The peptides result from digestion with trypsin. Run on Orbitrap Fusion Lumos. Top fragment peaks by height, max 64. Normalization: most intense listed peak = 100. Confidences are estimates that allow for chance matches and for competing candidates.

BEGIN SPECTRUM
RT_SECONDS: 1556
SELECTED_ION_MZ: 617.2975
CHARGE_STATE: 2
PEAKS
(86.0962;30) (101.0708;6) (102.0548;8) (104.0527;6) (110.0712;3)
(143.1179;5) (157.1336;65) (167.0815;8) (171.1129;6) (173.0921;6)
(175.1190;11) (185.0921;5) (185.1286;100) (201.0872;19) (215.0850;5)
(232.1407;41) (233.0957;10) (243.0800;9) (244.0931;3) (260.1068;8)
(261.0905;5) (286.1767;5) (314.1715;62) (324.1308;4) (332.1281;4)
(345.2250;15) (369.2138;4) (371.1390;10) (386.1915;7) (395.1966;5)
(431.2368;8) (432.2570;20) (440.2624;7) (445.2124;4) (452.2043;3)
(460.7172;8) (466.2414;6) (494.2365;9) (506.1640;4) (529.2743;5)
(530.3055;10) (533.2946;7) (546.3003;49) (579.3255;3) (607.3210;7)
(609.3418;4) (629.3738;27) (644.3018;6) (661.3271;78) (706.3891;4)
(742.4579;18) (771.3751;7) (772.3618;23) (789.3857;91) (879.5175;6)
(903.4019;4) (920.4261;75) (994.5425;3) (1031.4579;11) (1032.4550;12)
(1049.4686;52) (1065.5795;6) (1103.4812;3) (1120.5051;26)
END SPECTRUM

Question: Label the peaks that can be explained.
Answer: y1 +R (175.1190), y2 +G (232.1407), y3 +I (345.2250), y4 +S (432.2570), y5 +N (546.3003), y6 +D (661.3271), y7 +Q (789.3857), y7++ (395.1966), y8 +M (920.4261), y8++ (460.7172), y9 +E (1049.4686), y10 +A (1120.5051), b2 +LA (185.1286), b3 +E (314.1715), b4 +M (445.2124), y5-NH3 (529.2743), y6-NH3 (644.3018), y7-H2O (771.3751), y7-NH3 (772.3618), y7-H2O++ (386.1915), y8-NH3 (903.4019), y8-NH3++ (452.2043), y9-H2O (1031.4579), y10-NH3 (1103.4812), a2 (157.1336), a3 (286.1767), int. IG-CO (143.1179), int. IG (171.1129), int. AE-CO (173.0921), int. AE (201.0872), int. EM-CO (233.0957), int. EM-H2O (243.0800), int. QD (244.0931), int. MQ (260.1068), int. EM (261.0905), int. AEM (332.1281), immonium L/I (86.0962), immonium Q (101.0708), immonium E (102.0548), immonium M (104.0527), y9-H2O isotope (1032.4550)

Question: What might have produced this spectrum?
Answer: LAEMQDNSIGR
Confidence: near certain

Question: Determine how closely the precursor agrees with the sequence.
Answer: That is an error of -1.2 ppm, since the calculated m/z is 617.2982.

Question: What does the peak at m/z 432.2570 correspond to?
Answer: mz=432.2570; ion=y4; description=the last 4 residues (SIGR), charge 1+

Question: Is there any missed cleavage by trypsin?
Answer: None present.

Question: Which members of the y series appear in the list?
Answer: y1, y2, y3, y4, y5, y6, y7, y8, y9 and y10.